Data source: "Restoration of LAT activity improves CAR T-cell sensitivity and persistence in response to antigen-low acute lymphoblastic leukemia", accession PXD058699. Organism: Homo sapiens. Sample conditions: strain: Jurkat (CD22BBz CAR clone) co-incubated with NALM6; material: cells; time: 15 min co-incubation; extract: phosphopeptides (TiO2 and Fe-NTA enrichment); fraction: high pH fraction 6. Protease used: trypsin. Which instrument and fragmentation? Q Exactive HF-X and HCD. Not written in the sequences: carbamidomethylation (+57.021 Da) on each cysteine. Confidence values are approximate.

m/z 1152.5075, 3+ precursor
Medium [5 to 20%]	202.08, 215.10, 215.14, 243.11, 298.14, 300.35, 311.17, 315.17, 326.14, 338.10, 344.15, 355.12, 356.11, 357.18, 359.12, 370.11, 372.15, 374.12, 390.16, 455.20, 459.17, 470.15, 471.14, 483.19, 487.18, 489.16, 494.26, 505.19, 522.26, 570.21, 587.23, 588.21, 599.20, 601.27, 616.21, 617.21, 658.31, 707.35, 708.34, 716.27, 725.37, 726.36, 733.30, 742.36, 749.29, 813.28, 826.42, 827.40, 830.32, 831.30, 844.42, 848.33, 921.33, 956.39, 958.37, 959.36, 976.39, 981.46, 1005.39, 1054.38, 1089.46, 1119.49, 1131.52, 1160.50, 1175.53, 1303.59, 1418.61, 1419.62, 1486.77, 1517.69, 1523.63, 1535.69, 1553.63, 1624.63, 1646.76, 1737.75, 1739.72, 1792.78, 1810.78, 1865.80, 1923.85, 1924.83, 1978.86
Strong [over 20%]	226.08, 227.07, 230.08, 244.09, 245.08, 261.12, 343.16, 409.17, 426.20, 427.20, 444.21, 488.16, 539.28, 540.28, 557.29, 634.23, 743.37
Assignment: DNLTLWTSDMQGDGEEQNK[Label:2H(4)]EALQDVEDENQ [99%]
PTMs: a SILAC label on K19
Formula: C140H211[2H]4N39O61S
Calculated monoisotopic mass: 3454.4892 Da
Explained intensity: 64%
Backbone bonds with an ion: 17 of 29
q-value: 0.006
Precursor neutral mass: 3454.501 Da
Order not fixed by the main ion series: D1-N2, S8-D13, G14-Q17, N18-E20, N29-Q30
Identified fragments: a2 202.08; internal DV 215.10; internal LT 215.14; internal ED-18 227.07; b2 230.08; y2-18 243.11; y2-17 244.09; internal ED 245.08; y2 261.12; a3 315.17; b3-17 326.14; b3 343.16; internal EDE-18 356.11; internal LQD 357.18; internal DEN 359.12; y3-18 372.15; internal EDE 374.12; y3 390.16; b4-18 426.20; b4 444.21; internal DVED 459.17; y4-18 487.18; y4-17 488.16; y4 505.19; b5-18 539.28; b5 557.29; y5-18 616.21; y5-17 617.21; y5 634.23; y6-17 716.27; b6-18 725.37; b6-17 726.36; y6 733.30; b6 743.37; b7-18 826.42; b7-17 827.40; y7-18 830.32; y7-17 831.30; b7 844.42; y7 848.33; y8-18 958.37; y8-17 959.36; y8 976.39; y9 1089.46; y10 1160.50; y13-18 1517.69; y13 1535.69; y14-17 1646.76; y17 1978.86